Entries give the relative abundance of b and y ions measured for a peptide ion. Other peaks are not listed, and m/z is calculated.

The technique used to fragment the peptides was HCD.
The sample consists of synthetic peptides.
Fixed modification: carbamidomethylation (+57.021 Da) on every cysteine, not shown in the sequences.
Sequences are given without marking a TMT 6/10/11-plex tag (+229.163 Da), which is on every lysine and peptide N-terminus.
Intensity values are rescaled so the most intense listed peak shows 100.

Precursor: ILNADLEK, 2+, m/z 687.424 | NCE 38
343.254 100 b1
376.276 66 y1
456.338 44 b2
505.318 27 y2
570.381 33 b3
618.402 73 y3
641.418 14 b4
733.429 20 y4
756.445 65 b5
804.466 18 y5
869.529 13 b6
918.509 26 y6
998.572 15 b7
1031.593 34 y7

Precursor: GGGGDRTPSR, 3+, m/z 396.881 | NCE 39
175.119 84 y1
180.106 15 y3^2
262.151 24 y2
287.192 9 b1
308.680 61 y5^2
344.213 17 b2
359.204 100 y3
365.196 50 b6^2
401.235 30 b3
415.720 26 b7^2
458.256 33 b4
460.251 34 y4
507.762 14 b9^2
573.283 64 b5

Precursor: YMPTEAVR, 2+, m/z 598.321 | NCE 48
175.119 100 y1
274.187 9 y2
345.224 33 y3
393.234 86 b1
474.267 5 y4
524.274 67 b2
575.315 3 y5
621.327 3 b3
672.367 13 y6
722.374 10 b4
803.408 4 y7
851.417 12 b5
922.454 2 b6

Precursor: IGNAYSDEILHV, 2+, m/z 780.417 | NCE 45
255.145 100 y2
343.254 41 b1
368.229 5 y3
400.276 21 b2
514.319 66 b3
585.356 88 b4
748.419 27 b5
835.451 11 b6
950.478 90 b7
1079.521 42 b8
1192.605 3 b9

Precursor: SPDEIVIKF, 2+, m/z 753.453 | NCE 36
317.202 100 b1
523.344 76 y2
529.282 75 b3
636.428 69 y3
658.325 62 b4
670.913 47 b8^2
735.497 53 y4
771.409 78 b5
848.581 23 y5
870.477 82 b6
977.623 40 y6
983.561 47 b7
1092.650 9 y7
1189.703 60 y8

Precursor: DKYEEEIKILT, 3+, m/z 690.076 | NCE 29
345.197 33 b1
351.731 20 b2^2
433.263 20 b3^2
497.784 80 b4^2
562.305 60 b5^2
626.827 100 b6^2
683.369 53 b7^2
703.492 40 y4
816.576 20 y5
861.998 20 b8^2
862.516 53 y10^2
918.540 7 b9^2
945.618 20 y6
1074.661 20 y7

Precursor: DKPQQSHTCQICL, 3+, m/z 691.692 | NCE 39
132.102 5 y1
292.133 41 y2
345.197 43 b1
351.731 17 b2^2
400.258 3 b3^2
405.217 1 y3
464.287 29 b4^2
528.316 62 b5^2
571.832 100 b6^2
640.362 50 b7^2
690.885 18 b8^2
702.455 10 b2
770.901 14 b9^2
834.930 11 b10^2
927.566 4 b4
1055.625 6 b5
1142.657 5 b6

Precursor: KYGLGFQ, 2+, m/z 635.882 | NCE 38
147.076 43 y1
294.145 15 y2
351.166 4 y3
460.802 40 b4^2
464.250 3 y4
489.313 100 b5^2
562.847 48 b6^2
587.428 20 b1
684.335 4 y6
750.491 5 b2
807.513 14 b3
920.597 8 b4
977.618 17 b5
1124.687 7 b6

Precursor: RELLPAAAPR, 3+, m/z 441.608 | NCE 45
175.119 48 y1
193.639 68 b1^2
258.161 100 b2^2
272.172 35 y2
291.672 3 y6^2
314.703 27 b3^2
343.209 13 y3
371.245 23 b4^2
386.271 21 b1
414.246 45 y4
419.771 42 b5^2
455.290 34 b6^2
485.283 70 y5
490.808 7 b7^2
515.314 23 b2
582.336 75 y6
628.398 18 b3
695.420 6 y7
741.482 14 b4
808.504 4 y8
838.535 1 b5
909.572 6 b6
937.547 3 y9
980.609 1 b7